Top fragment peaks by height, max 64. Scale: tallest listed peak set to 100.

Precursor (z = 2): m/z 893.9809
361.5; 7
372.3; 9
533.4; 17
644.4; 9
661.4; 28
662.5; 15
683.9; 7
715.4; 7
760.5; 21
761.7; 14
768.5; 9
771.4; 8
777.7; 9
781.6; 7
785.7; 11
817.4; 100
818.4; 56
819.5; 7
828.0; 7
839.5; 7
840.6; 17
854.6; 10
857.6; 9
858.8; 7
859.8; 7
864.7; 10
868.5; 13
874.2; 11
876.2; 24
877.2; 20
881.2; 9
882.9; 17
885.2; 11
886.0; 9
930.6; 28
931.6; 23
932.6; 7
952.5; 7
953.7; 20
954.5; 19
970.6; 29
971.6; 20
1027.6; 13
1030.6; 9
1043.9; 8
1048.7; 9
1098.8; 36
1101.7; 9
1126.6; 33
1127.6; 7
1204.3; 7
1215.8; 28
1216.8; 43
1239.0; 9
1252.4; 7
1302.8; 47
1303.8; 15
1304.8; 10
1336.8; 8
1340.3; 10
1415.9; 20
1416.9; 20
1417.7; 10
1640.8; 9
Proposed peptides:
#1 SNAVLSGDLIGVQATVDK	99%
Mods: none
Elemental formula: C76H131N21O28
Calculated mass: 1785.9472 Da
Intensity explained: 55%
Bonds covered: 8 of 17
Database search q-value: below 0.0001
Stretches of unproven order: S1-V4, G7-L9, A14-K18
Annotated peaks:
y(8)	817.4
y(8) M+1	818.4
y(13)	1302.8
b(12)	1126.6
b(10)	970.6
y(6)	661.4
y(12)	1215.8
y(9)	930.6
y(7)	760.5
b(10) M+1	971.6
y(14)	1415.9
y(14) M+1	1416.9
y(5)	533.4
b(9)-NH3	840.6
y(6) M+1	662.5
y(13) M+1	1303.8
y(7) M+1	761.7
b(11)	1027.6
p-H2O 2+	885.2
b(9)	857.6
b(4)	372.3
y(6)-NH3	644.4
b(12) M+1	1127.6
b(9)-H2O	839.5
b(10)-H2O	952.5

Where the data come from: Organisms in this study: Bathymodiolus thermophilus and Bathymodiolus azoricus. Recorded for this sample: material: gill tissue. The digesting enzyme was trypsin. Fragment masses are of low resolution, good to about 0.5 m/z.